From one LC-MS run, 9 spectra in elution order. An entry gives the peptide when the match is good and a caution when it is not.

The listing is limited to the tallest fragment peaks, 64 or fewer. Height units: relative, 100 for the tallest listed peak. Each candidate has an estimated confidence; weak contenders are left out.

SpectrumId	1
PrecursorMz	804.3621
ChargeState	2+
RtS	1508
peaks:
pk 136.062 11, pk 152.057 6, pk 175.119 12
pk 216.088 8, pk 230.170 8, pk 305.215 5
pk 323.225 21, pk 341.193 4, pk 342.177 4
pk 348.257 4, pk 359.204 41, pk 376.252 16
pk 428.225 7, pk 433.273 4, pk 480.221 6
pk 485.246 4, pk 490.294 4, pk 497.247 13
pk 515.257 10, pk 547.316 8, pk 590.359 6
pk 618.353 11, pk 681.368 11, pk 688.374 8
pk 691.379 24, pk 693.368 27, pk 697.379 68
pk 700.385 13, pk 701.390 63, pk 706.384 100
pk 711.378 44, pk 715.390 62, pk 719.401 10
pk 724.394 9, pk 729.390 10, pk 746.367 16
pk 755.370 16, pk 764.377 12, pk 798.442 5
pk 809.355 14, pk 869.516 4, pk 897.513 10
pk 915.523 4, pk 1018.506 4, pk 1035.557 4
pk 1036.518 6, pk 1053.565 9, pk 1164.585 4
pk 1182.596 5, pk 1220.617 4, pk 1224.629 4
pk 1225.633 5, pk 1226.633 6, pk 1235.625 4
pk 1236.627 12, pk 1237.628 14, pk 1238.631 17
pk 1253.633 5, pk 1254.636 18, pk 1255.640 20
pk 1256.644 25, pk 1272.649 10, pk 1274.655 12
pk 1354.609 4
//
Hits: {"(tmtpro)-AGGGAT(ph)PVSS(ph)PSR": 0.98}
Ions assigned:
175.119  y1
305.215  cleaved tag
341.193  y3-H2O
342.177  y3-NH3
348.257  a1
359.204  y3
376.252  b1
428.225  y4-H3PO4
433.273  b2
490.294  b3
515.257  y5-H3PO4
547.316  b4
590.359  a5
618.353  b5
701.390  b6-H3PO4
711.378  y7-H3PO4
755.370  parent-H3PO4^2
798.442  b7-H3PO4
809.355  y7
897.513  b8-H3PO4

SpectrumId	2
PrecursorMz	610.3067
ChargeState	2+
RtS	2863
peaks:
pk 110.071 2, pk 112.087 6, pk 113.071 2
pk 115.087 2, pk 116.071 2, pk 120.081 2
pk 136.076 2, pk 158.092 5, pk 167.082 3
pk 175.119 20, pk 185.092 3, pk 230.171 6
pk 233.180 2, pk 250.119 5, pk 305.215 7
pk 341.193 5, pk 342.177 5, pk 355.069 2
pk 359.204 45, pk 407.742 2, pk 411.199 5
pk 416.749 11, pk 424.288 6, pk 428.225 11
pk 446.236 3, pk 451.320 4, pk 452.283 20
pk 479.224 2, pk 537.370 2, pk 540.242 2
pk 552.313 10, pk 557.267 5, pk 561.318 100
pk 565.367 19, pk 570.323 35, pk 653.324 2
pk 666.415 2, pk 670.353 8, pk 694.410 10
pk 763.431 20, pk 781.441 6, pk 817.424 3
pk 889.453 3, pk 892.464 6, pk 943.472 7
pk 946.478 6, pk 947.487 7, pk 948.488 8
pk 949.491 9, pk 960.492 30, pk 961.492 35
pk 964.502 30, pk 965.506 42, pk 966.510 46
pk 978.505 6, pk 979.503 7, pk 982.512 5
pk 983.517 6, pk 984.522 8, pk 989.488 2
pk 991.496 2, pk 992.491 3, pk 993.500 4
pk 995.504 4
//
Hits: {"(tmtpro)-FLES(ph)PSR": 0.99}
Ions assigned:
112.087  imm. R-NH3
120.081  imm. F
158.092  y1-NH3
167.082  int PS-H2O
175.119  y1
185.092  int PS
305.215  cleaved tag
341.193  y3-H2O
342.177  y3-NH3
359.204  y3
424.288  a1
428.225  y4-H3PO4
452.283  b1
537.370  a2
557.267  y5-H3PO4
561.318  parent-H3PO4^2
565.367  b2
666.415  a3
670.353  y6-H3PO4
694.410  b3
763.431  b4-H3PO4

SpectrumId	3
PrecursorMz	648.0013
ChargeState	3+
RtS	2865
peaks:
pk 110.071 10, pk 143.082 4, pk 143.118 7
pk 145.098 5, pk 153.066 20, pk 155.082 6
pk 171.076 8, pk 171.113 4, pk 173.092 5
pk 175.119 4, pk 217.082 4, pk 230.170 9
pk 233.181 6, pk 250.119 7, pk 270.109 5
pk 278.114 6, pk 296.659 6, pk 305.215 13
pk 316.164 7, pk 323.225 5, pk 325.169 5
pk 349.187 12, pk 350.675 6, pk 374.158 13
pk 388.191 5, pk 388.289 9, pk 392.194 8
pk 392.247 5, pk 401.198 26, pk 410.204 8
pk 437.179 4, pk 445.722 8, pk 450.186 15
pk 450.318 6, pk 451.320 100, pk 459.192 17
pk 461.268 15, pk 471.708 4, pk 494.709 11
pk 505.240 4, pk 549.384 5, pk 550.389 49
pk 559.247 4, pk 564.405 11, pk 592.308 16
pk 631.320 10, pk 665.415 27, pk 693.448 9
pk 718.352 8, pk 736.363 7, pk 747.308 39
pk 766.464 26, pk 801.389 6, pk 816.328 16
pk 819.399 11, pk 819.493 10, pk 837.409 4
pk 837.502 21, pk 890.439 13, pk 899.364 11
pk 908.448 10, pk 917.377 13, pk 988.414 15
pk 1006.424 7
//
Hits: {"(tmtpro)-SS(ph)MGSTAVATDVK(tmtpro)": 0.95}
Ions assigned:
143.118  int AV-CO
145.098  int TA-CO
155.082  int TA-H2O
171.113  int AV
173.092  int TA
217.082  int TD
305.215  cleaved tag
392.247  b1
451.320  y1
461.268  b2-H3PO4
550.389  y2
559.247  b2
592.308  b3-H3PO4
665.415  y3
736.363  b5-H3PO4
747.308  b4
766.464  y4
816.328  b5-H2O
819.493  y5-H2O
837.409  b6-H3PO4
837.502  y5
908.448  b7-H3PO4
917.377  b6-H2O
988.414  b7-H2O
1006.424  b7

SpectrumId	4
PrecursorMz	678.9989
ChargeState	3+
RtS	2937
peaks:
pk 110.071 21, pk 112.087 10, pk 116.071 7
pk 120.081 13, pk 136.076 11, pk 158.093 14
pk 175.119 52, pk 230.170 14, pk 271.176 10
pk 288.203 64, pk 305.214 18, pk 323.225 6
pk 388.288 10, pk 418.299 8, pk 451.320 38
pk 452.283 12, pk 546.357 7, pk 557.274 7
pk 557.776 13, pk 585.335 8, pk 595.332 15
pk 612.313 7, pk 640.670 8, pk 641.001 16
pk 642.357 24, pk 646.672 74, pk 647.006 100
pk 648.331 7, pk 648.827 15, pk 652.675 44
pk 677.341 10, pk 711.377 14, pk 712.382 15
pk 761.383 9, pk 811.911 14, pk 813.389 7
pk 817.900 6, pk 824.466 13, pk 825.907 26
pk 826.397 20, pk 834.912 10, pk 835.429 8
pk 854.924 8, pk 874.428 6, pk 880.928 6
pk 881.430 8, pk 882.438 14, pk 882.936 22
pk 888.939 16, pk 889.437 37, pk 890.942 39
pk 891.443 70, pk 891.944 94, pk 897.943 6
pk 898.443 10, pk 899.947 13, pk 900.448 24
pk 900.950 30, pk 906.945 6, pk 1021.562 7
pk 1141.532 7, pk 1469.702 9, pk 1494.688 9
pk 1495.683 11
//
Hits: {"(tmtpro)-FC(cam)SNSGRLS(ph)GPAELR": 0.99}
Ions assigned:
112.087  imm. R-NH3
120.081  imm. F
158.093  y1-NH3
175.119  y1
271.176  y2-NH3
288.203  y2
305.214  cleaved tag
452.283  b1
557.274  b7^2
585.335  y5
612.313  b2
642.357  y6
648.331  b9-H3PO4^2
711.377  y7-H3PO4
813.389  b4
824.466  y8-H3PO4

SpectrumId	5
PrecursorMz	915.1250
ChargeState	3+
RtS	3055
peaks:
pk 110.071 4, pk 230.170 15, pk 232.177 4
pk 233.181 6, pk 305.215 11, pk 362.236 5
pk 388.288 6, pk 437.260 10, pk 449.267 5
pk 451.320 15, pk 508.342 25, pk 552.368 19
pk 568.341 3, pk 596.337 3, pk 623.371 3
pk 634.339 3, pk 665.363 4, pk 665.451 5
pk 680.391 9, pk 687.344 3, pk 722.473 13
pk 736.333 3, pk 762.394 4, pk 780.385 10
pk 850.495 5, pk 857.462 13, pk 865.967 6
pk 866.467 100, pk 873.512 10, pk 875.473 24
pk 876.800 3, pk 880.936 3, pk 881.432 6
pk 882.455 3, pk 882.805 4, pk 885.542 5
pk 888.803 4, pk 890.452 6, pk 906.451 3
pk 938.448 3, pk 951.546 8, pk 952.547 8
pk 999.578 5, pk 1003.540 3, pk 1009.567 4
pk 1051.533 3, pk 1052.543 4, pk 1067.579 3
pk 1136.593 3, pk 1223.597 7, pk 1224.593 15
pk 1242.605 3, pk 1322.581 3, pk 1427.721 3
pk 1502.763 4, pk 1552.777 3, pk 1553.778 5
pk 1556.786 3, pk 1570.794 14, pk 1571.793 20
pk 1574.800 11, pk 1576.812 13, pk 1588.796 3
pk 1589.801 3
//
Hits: {"(tmtpro)-LERTS(ph)PC(cam)QDSSVNYGITK(tmtpro)": 0.80, "(tmtpro)-LERT(ph)SPC(cam)QDSSVNYGITK(tmtpro)": 0.05}
The doubt is over which residue is modified.
Ions assigned, assuming the first:
305.215  cleaved tag
437.260  b5-H3PO4^2
451.320  y1
552.368  y2
665.451  y3
687.344  b9-H3PO4^2
722.473  y4
736.333  b9^2
873.512  b5-H3PO4
880.936  b13-H3PO4^2
881.432  b13-H3PO4^2+i
885.542  y5
999.578  y6

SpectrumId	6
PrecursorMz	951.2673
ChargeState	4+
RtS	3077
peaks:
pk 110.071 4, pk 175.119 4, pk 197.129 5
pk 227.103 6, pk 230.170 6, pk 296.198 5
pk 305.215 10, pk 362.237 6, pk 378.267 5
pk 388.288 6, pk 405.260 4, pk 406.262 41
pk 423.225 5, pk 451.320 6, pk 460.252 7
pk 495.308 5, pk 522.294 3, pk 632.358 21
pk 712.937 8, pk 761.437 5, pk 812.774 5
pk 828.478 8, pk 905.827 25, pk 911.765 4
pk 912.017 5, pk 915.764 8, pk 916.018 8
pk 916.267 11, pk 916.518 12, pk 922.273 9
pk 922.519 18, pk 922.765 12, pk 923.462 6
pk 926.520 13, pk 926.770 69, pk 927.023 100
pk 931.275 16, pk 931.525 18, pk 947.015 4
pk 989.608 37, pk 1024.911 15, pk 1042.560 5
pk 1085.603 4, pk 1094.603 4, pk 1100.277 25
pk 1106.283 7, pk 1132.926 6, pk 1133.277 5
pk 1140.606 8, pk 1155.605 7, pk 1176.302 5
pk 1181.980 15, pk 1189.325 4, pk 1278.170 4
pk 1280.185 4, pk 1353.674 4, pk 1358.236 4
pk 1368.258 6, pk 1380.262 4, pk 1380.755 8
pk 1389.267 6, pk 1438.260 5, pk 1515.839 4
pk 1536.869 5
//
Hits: {"(tmtpro)-TPEPVVPTAPELRPSTSTDRPVT(ph)PK(tmtpro)PTSR": 0.85}
Ions assigned:
175.119  y1
296.198  int PVV
305.215  cleaved tag
378.267  a1
406.262  b1
423.225  int PEPV
460.252  y4
495.308  y6^2
522.294  int PEPVV
632.358  b3
712.937  y10-H3PO4^2
812.774  b20^3
828.478  b5
926.770  parent-H3PO4^4
927.023  parent-H3PO4^4+i
947.015  parent-NH3^4
989.608  y6
1132.926  y28^3
1140.606  b19^2
1358.236  b23-H3PO4^2
1389.267  y23-H3PO4^2
1438.260  y23^2
1536.869  y26-H3PO4^2

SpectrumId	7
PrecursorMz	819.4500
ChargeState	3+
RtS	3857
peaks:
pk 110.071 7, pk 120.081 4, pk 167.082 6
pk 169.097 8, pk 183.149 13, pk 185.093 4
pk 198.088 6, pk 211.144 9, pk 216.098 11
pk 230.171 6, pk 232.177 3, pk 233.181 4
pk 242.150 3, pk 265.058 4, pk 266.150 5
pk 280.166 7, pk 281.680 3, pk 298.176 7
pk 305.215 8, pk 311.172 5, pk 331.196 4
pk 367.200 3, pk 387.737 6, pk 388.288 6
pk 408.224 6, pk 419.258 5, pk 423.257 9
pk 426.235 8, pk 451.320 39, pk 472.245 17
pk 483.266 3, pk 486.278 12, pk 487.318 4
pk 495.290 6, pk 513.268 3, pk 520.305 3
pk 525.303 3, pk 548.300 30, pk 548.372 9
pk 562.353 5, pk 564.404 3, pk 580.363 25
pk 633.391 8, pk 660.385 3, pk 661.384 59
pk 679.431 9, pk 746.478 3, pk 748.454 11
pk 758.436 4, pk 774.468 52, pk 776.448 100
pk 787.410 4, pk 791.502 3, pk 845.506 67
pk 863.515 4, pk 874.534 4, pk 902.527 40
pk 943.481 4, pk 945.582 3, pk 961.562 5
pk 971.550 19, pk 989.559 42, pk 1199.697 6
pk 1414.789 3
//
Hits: {"(tmtpro)-NEIIQSPISQVPS(ph)VEK(tmtpro)": 0.99}
Ions assigned:
167.082  int SP-H2O
183.149  int PI-CO
185.093  int SP
198.088  int QS-H2O
211.144  int PI
216.098  int QS
242.150  int IQ
265.058  int PS(ph)
280.166  int SPI-H2O
281.680  y2-H2O^2
298.176  int SPI
305.215  cleaved tag
419.258  b1
423.257  y5-H3PO4^2
426.235  int IQSP
451.320  y1
472.245  y5^2
513.268  y6-NH3^2
520.305  a2
525.303  int PISQV
548.300  b2
562.353  y2-H2O
580.363  y2
633.391  a3
661.384  b3
679.431  y3
746.478  a4
748.454  y4-H3PO4
774.468  b4
845.506  y5-H3PO4
874.534  a5
902.527  b5
943.481  y5
961.562  a6
971.550  b6-H2O
989.559  b6
1199.697  b8
1414.789  b10

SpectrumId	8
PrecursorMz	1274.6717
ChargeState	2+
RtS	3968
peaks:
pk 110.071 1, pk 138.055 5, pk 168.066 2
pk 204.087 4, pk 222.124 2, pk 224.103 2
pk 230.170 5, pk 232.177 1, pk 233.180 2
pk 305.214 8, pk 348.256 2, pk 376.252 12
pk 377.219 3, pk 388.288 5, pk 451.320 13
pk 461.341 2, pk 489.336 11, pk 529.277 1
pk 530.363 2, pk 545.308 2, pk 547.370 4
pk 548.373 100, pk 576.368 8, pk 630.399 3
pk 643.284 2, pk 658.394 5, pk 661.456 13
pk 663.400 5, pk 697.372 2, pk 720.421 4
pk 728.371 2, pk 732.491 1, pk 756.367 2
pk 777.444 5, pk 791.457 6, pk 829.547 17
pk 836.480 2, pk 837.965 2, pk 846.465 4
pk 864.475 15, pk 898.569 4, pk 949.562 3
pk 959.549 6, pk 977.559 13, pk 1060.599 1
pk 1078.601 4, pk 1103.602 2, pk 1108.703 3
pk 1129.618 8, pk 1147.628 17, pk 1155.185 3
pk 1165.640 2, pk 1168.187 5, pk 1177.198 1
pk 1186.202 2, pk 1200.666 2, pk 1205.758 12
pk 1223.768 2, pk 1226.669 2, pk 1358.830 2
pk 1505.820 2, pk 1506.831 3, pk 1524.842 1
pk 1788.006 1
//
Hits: {"(tmtpro)-ALSSGGSITS(ph)PPLS(ph)PALPK(tmtpro)": 0.98}
Ions assigned:
305.214  cleaved tag
348.256  a1
376.252  b1
451.320  y1
461.341  a2
489.336  b2
530.363  y2-H2O
548.373  y2
576.368  b3
643.284  int PPLS(ph)PA
661.456  y3
663.400  b4
720.421  b5
732.491  y4
777.444  b6
829.547  y5
836.480  a7
846.465  b7-H2O
864.475  b7
898.569  y6-H3PO4
949.562  a8
959.549  b8-H2O
977.559  b8
1060.599  b9-H2O
1078.601  b9
1108.703  y8-H3PO4
1147.628  b10-H3PO4
1205.758  y9-H3PO4

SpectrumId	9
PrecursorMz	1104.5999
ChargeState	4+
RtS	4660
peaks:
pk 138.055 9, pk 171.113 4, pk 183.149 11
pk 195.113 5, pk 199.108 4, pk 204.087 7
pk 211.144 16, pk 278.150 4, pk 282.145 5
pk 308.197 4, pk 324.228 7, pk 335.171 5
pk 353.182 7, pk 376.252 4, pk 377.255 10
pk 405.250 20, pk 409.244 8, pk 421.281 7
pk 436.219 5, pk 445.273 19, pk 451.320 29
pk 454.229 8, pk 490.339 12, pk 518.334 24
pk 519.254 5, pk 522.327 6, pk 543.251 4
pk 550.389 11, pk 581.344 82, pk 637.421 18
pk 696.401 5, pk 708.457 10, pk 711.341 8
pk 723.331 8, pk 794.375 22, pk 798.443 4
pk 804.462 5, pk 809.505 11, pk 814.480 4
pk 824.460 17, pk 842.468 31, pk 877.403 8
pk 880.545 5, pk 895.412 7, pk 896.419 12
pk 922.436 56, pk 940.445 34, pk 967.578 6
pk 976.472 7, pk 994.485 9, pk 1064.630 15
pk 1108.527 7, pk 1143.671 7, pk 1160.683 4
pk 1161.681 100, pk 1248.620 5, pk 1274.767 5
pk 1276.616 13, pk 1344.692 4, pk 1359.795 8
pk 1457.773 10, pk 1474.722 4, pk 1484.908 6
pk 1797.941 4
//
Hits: {"(tmtpro)-AS(ph)PATQPPPLLPPSATGPDATVGGPAPTPLLPPSATASVK(tmtpro)": 0.90}
Ions assigned:
171.113  int PT-CO
183.149  int PL-CO
195.113  int PP
199.108  int PT
211.144  int PL
282.145  int PPS
308.197  int PPL
324.228  int PLL
353.182  int PPSA
376.252  b1
405.250  int PPPL
409.244  int PTPL
421.281  int PPLL
445.273  b2-H3PO4
451.320  y1
454.229  int PPSAT
518.334  int PPPLL
522.327  int PTPLL
543.251  b2
550.389  y2
581.344  y9^2
637.421  y3
708.457  y4
711.341  b4
794.375  b5-H2O
809.505  y5
842.468  b6-H3PO4
880.545  y6
922.436  b6-H2O
940.445  b6
967.578  y7
1064.630  y8
1143.671  y9-H2O
1161.681  y9
1274.767  y10
1344.692  b10
1359.795  b11-H3PO4
1457.773  b11
1484.908  y12

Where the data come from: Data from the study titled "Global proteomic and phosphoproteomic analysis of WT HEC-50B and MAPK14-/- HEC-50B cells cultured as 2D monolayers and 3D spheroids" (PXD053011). This sample is of Homo sapiens origin. Experimental condition: strain: HEC-50B; material: cells; time: 12 days culture; extract: phosphopeptides (Fe-NTA enrichment); mixed conditions: wild type and MAPK14 knockout, 2D monolayer and 3D spheroid; fraction: 3. Digestion: trypsin. Instrument used: Orbitrap Exploris 480. Fragmentation used: HCD.